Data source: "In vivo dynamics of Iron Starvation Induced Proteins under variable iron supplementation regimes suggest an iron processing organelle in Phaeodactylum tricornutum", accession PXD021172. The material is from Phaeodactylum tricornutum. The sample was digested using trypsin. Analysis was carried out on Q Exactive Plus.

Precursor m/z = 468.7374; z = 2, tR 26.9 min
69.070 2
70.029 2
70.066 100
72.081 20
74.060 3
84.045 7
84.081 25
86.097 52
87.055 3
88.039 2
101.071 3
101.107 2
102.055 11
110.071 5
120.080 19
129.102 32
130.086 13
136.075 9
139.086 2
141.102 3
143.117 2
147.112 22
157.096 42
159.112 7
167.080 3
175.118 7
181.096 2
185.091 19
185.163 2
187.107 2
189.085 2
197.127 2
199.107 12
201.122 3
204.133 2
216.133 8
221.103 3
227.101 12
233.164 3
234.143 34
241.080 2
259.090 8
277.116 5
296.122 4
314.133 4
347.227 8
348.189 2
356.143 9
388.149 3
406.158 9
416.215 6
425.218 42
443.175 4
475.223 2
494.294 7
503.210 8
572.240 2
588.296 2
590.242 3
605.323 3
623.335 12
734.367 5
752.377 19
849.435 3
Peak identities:
mz,ion
70.066,imm. P
84.045,imm. E-H2O
84.081,imm. K-NH3
86.097,imm. L/I
101.107,imm. K
102.055,imm. E
120.080,imm. F
129.102,y1-H2O
130.086,y1-NH3
147.112,y1
157.096,a2
167.080,b2-H2O
185.091,b2
199.107,int PE-CO
201.122,int IS
216.133,y2-H2O
227.101,int PE
234.143,y2
241.080,int EE-H2O
259.090,int EE
277.116,int EF
296.122,b3-H2O
314.133,b3
347.227,y3
348.189,int FIS
356.143,int PEE
388.149,int EEF-H2O
406.158,int EEF
416.215,y7-H2O^2
425.218,y7^2
443.175,b4
494.294,y4
503.210,int PEEF
590.242,b5
605.323,y5-H2O
623.335,y5
734.367,y6-H2O
752.377,y6
849.435,y7
Peptide call: SPEEFISK
Est. probability: 99%
Lower-ranked matches: none close
Formula: C42H65N9O15; Precursor mass error: +0.3 ppm; Explained intensity: 86%; Cleavages seen: 7 of 7; Organism: Phaeodactylum tricornutum